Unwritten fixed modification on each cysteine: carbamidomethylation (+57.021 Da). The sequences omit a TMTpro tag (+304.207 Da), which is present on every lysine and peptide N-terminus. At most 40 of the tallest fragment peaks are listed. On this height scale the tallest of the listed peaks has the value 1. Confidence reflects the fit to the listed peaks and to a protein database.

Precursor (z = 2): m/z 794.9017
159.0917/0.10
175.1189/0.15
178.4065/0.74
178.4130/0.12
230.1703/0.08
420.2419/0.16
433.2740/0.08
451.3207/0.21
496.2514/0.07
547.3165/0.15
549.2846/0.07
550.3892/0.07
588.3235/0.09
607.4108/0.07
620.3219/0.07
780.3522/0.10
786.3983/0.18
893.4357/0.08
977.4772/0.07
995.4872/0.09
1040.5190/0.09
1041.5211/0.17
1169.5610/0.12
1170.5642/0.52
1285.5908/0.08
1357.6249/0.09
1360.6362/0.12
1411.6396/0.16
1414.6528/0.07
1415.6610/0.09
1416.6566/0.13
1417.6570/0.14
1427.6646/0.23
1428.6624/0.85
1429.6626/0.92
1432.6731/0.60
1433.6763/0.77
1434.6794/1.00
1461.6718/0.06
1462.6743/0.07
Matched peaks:
175.12: y1
420.24: b1
496.25: y4
549.28: b2
620.32: b3
780.35: b4
893.44: b5
1040.52: y9
1169.56: y10
Best candidate: DEACLTVSFSR, fairly high, 90%
Chemical formula: C61[13C]7H110N16[15N]2O23S; Theoretical neutral mass: 1587.7887 Da; Precursor error: +0.1 ppm; Share of listed intensity explained: 10%; Source protein: Geranylgeranyl transferase type-2 subunit alpha (RABGGTA, Q92696); Position in protein: 253-263; Stretches of unproven order: T6-V7, S8-S10

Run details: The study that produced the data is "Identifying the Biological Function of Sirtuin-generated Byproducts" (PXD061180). Organism of origin: Homo sapiens. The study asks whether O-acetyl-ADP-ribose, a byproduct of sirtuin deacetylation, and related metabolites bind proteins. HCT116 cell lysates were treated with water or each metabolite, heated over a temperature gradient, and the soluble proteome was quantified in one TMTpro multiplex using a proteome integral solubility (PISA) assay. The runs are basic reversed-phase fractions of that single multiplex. Experimental condition: strain: HCT116; material: cell lysate; extract: soluble fraction after 48-58 °C heat gradient; multiplexed treatments: water control, O-acetyl-ADP-ribose, ADP-ribose, nicotinamide, NAD, AMP (1 mM each). The peptides result from digestion with trypsin. Spectra were recorded on Orbitrap Fusion Lumos using HCD fragmentation.